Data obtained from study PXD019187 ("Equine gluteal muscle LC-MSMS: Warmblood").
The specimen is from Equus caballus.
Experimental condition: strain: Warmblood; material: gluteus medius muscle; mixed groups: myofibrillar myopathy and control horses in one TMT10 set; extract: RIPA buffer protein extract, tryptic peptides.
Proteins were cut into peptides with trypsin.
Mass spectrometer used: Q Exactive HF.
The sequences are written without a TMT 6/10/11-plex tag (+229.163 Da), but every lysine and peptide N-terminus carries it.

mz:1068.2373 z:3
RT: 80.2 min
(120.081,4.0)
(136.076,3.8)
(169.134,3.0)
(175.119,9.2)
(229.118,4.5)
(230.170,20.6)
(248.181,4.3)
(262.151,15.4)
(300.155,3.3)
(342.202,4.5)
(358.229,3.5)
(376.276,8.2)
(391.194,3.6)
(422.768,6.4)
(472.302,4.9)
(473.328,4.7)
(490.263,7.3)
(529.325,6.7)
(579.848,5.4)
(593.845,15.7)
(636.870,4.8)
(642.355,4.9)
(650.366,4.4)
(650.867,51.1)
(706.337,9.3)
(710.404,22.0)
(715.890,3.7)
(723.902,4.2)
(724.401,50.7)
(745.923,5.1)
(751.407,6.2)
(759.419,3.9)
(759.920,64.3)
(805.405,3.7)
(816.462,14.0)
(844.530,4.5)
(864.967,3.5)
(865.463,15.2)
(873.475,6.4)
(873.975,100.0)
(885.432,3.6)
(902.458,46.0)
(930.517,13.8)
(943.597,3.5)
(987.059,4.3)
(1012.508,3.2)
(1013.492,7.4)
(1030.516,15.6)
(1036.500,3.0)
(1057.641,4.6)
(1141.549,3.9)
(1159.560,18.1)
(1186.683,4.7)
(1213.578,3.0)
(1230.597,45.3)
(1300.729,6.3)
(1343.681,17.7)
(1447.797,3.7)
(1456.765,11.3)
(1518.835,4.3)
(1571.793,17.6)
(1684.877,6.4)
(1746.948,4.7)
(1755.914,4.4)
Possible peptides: {"QKEVNENFAIDLIAEQPVSEVESR": "very high"}
Modifications: only the fixed ones
Precursor error: -0.7 ppm
Bond coverage: 21 of 23
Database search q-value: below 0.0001
Protein: NADH dehydrogenase [ubiquinone] iron-sulfur protein 6, mitochondrial (NDUFS6, F6XVS1)
Organism: Equus caballus
Residues the ladder does not order: K2-E3, S19-E20
Labelled peaks:
  120.081 imm(F)
  175.119 y1
  229.118 int. EV
  230.170 cleaved tag
  262.151 y2
  300.155 int. AID
  342.202 int. IDL
  358.229 b1
  391.194 y3
  422.768 b3^2
  472.302 b4^2
  490.263 y4
  529.325 b5^2
  593.845 b6^2
  642.355 b7-NH3^2
  650.867 b7^2
  706.337 y6
  715.890 b8-NH3^2
  724.401 b8^2
  751.407 b9-NH3^2
  759.920 b9^2
  805.405 y7
  816.462 b10^2
  844.530 b3
  864.967 b11-H2O^2
  865.463 b11-NH3^2
  873.975 b11^2
  885.432 y8-NH3
  902.458 y8
  930.517 b12^2
  943.597 b4
  987.059 b13^2
  1012.508 y9-H2O
  1013.492 y9-NH3
  1030.516 y9
  1057.641 b5
  1141.549 y10-H2O
  1159.560 y10
  1186.683 b6
  1213.578 y11-NH3
  1230.597 y11
  1300.729 b7
  1343.681 y12
  1447.797 b8
  1456.765 y13
  1518.835 b9
  1571.793 y14
  1684.877 y15
  1746.948 b11
  1755.914 y16